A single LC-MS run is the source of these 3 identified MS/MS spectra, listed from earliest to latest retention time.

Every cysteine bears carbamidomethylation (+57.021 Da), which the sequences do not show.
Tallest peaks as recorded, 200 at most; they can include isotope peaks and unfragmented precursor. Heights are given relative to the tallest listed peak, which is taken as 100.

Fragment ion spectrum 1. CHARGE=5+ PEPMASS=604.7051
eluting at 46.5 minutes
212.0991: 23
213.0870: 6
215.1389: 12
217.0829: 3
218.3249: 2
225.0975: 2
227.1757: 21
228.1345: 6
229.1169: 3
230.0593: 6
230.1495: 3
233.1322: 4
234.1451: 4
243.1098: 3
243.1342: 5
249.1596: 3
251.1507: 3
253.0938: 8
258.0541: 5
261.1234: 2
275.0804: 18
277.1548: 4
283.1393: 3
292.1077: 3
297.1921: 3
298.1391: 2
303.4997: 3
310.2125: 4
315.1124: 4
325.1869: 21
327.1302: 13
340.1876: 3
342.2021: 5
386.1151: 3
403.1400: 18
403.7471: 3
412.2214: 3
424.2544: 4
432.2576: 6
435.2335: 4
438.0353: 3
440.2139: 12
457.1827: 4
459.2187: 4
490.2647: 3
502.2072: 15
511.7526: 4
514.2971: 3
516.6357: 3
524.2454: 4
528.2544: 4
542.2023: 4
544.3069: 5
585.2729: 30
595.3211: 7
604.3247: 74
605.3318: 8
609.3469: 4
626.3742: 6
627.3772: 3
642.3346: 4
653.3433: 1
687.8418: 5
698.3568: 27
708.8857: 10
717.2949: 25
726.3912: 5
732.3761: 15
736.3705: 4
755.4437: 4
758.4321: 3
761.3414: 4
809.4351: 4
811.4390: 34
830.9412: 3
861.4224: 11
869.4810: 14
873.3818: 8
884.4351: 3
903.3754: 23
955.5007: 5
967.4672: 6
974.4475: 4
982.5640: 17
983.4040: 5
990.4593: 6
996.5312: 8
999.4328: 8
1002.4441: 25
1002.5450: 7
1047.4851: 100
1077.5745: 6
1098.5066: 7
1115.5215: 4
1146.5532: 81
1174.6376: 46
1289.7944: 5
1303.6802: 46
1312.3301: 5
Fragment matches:
258.0541: b2-NH3
275.0804: b2
310.2125: int(PVI)
386.1151: b3-NH3
403.1400: b3
435.2335: y11+++
502.2072: b4
542.2023: b5-NH3
544.3069: y9++
609.3469: y5-NH3
626.3742: y5
627.3772: y5 isotope
708.8857: y12++
996.5312: b9
1174.6376: y10
1303.6802: y11
Sequence: CNQVGKPVICATQM[Oxidation]LESMTTKPRPTR
Probability correct: 90%
Precursor error: +0.7 ppm
Order taken from the database: C1-N2, G5-I9, C10-M14, M18-K21, P22-R26

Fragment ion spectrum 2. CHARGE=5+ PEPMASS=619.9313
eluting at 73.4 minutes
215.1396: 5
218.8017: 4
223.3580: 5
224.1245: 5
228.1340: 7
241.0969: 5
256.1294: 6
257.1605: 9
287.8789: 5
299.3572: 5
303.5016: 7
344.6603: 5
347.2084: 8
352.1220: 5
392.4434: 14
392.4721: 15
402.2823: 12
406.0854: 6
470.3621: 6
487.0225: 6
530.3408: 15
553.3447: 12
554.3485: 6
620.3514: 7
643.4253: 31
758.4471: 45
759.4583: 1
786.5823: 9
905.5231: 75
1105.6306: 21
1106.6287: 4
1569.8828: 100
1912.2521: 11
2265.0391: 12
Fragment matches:
215.1396: int(TI)
228.1340: int(IN)
256.1294: int(PAS)
257.1605: y4-NH3++
347.2084: b3
402.2823: y3
530.3408: y4
643.4253: y5
758.4471: y6
905.5231: y7
1105.6306: y9
1106.6287: y9 isotope
Sequence: AKFASYLEQHYGVTINPASLFDIQVKR
Probability correct: 90%
Precursor error: -1.3 ppm
Order taken from the database: A1-F3, A4-A18, S19-L20, V25-R27

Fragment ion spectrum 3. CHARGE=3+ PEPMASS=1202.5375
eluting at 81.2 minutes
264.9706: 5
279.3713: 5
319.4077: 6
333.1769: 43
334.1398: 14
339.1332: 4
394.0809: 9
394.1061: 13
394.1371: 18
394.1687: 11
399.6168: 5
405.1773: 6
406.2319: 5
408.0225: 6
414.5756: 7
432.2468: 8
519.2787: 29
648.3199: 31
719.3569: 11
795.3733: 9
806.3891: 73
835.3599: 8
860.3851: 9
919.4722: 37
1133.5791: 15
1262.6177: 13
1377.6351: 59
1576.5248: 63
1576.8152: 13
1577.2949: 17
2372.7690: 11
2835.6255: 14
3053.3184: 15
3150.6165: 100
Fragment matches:
333.1769: y3
334.1398: b3
405.1773: b4
432.2468: y4
519.2787: y5
648.3199: y6
719.3569: y7
795.3733: b7
806.3891: y8
835.3599: b8-NH3
919.4722: y9
1133.5791: y11
1262.6177: y12
1377.6351: y13
Sequence: DAFAYNLGIFNTGEDEGGEDIDEDVISAESVGEK
Probability correct: 90%
Precursor error: +1.5 ppm
Order taken from the database: D1-F3, Y5-L7, G8-I21, D24-V25, G32-K34

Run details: The sample was obtained from Schistosoma mansoni. Enzyme used for proteolysis: trypsin.